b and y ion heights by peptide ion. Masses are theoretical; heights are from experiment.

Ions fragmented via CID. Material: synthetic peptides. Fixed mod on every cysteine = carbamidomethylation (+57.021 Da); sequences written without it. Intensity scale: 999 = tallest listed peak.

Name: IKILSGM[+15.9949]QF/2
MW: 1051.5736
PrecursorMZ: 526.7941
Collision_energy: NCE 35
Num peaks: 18
166.086 40 y1
242.186 180 b2
294.145 150 y2
355.270 190 b3
380.225 20 b7 2+
441.180 90 y3
444.255 250 b8 2+
468.354 999 b4
470.252 210 y8 2+
498.202 290 y4
555.386 250 b5
585.234 989 y5
612.408 60 b6
698.318 160 y6
759.443 200 b7
811.402 619 y7
887.502 220 b8
939.497 50 y8

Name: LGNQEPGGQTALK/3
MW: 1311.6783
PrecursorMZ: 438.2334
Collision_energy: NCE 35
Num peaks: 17
147.113 18 y1
260.197 36 y2
285.156 36 b3
309.184 18 y6 2+
331.234 18 y3
386.222 428 y8 2+
413.214 232 b4
432.282 285 y4
514.772 36 y10 2+
542.257 999 b5
560.340 18 y5
600.304 71 y12 2+
617.362 54 y6
674.383 36 y7
696.331 36 b7
753.353 161 b8
771.436 71 y8

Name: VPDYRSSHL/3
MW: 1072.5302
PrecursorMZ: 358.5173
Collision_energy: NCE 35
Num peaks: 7
197.128 20 b2
312.155 160 b3
316.164 10 b5 2+
381.698 390 y6 2+
439.212 120 y7 2+
471.725 70 b8 2+
487.738 999 y8 2+

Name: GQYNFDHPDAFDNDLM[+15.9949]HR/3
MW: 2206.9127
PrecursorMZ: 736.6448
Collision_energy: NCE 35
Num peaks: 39
286.652 30 y4 2+
312.178 30 y2
344.166 20 y5 2+
349.151 30 b3
401.187 70 y6 2+
458.701 30 y7 2+
459.213 40 y3
463.194 20 b4
532.235 40 y8 2+
567.753 100 y9 2+
572.297 80 y4
573.236 40 b10 2+
610.262 40 b5
646.770 20 b11 2+
673.793 140 y11 2+
687.324 60 y5
704.284 80 b12 2+
725.289 430 b6
742.323 90 y12 2+
761.305 10 b13 2+
799.836 200 y13 2+
801.367 110 y6
818.819 30 b14 2+
862.348 60 b7
873.370 220 y14 2+
875.361 20 b15 2+
916.394 60 y7
930.392 440 y15 2+
948.878 20 b16 2+
959.401 20 b8
1011.924 999 y16 2+
1017.408 40 b17 2+
1063.463 20 y8
1074.427 50 b9
1075.953 20 y17 2+
1134.500 40 y9
1145.465 20 b10
1346.579 30 y11
1407.560 20 b12

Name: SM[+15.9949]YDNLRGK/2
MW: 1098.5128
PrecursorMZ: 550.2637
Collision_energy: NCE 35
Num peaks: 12
235.075 307 b2
360.235 154 y3
398.138 77 b3
433.230 461 y7 2+
448.700 77 b7 2+
473.319 77 y4
506.748 154 y8 2+
513.165 307 b4
587.362 768 y5
702.389 461 y6
865.453 999 y7
896.393 154 b7

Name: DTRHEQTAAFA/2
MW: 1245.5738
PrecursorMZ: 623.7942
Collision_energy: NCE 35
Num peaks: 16
237.123 50 y2
373.183 10 b3
384.175 10 b6 2+
434.699 40 b7 2+
470.218 210 b8 2+
480.245 10 y5
505.736 999 b9 2+
510.242 40 b4
566.281 170 y10 2+
579.270 689 b10 2+
608.304 20 y6
639.284 30 b5
767.343 50 b6
868.391 20 b7
939.428 60 b8
1010.465 110 b9

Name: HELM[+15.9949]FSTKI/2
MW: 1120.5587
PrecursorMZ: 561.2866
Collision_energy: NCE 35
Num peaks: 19
260.197 375 y2
267.109 812 b2
298.176 312 y5 2+
361.245 312 y3
371.694 62 y6 2+
428.236 125 y7 2+
431.692 874 b7 2+
448.277 437 y4
492.757 187 y8 2+
495.739 687 b8 2+
527.228 437 b4
595.345 187 y5
674.297 437 b5
742.380 250 y6
761.329 624 b6
855.464 999 y7
862.376 937 b7
984.507 437 y8
990.471 312 b8

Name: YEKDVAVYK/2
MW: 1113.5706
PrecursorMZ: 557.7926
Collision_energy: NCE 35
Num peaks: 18
240.644 20 y4 2+
293.113 260 b2
310.176 290 y2
403.208 120 b7 2+
409.245 70 y3
411.740 360 y7 2+
421.208 30 b3
476.261 60 y8 2+
480.282 140 y4
536.235 190 b4
579.350 280 y5
635.304 60 b5
694.377 529 y6
706.341 80 b6
805.409 290 b7
822.472 999 y7
951.515 70 y8
968.472 180 b8

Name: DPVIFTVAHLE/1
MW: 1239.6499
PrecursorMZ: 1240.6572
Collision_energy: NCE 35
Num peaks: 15
398.203 30 y3
425.239 20 b4
469.241 40 y4
568.309 30 y5
572.308 20 b5
669.357 80 y6
673.356 40 b6
772.424 100 b7
816.425 80 y7
843.461 220 b8
929.509 70 y8
980.520 559 b9
1028.578 40 y9
1093.604 999 b10
1125.630 739 y10

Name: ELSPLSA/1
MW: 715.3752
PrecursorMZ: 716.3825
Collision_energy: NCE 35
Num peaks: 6
330.166 30 b3
387.224 999 y4
474.256 240 y5
540.303 160 b5
587.340 10 y6
627.335 410 b6

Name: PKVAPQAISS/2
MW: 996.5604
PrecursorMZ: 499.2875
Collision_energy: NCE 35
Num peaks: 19
193.082 280 y2
226.155 110 b2
306.166 50 y3
311.190 20 b6 2+
325.223 90 b3
346.708 140 b7 2+
377.203 30 y4
396.261 699 b4
403.250 859 b8 2+
446.766 999 b9 2+
450.761 10 y9 2+
493.313 150 b5
602.314 819 y6
621.372 150 b6
673.352 70 y7
692.409 280 b7
772.420 50 y8
805.493 689 b8
892.525 60 b9

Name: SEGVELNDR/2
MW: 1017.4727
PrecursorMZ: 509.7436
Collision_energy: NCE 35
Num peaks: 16
175.119 20 y1
217.082 270 b2
274.103 120 b3
290.146 40 y2
373.172 320 b4
401.706 50 y7 2+
404.189 210 y3
466.228 40 y8 2+
502.214 150 b5
517.273 290 y4
615.298 70 b6
646.315 999 y5
729.341 10 b7
745.384 80 y6
802.405 759 y7
844.368 30 b8

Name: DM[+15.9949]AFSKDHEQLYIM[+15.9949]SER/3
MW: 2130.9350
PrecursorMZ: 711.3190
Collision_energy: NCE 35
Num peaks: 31
263.070 193 b2
269.618 64 y4 2+
334.107 226 b3
391.194 64 y3
474.698 129 b8 2+
481.175 97 b4
538.229 226 y4
539.219 290 b9 2+
568.207 32 b5
592.784 64 y9 2+
603.248 483 b10 2+
651.313 677 y5
659.790 451 b11 2+
661.314 161 y10 2+
696.302 64 b6
718.827 64 y11 2+
741.322 258 b12 2+
782.875 64 y12 2+
797.864 97 b13 2+
811.329 64 b7
814.376 741 y6
826.391 580 y13 2+
871.382 129 b14 2+
899.925 644 y14 2+
927.460 419 y7
935.444 999 y15 2+
948.388 161 b8
979.419 64 b16 2+
1055.519 226 y8
1077.431 64 b9
1184.562 64 y9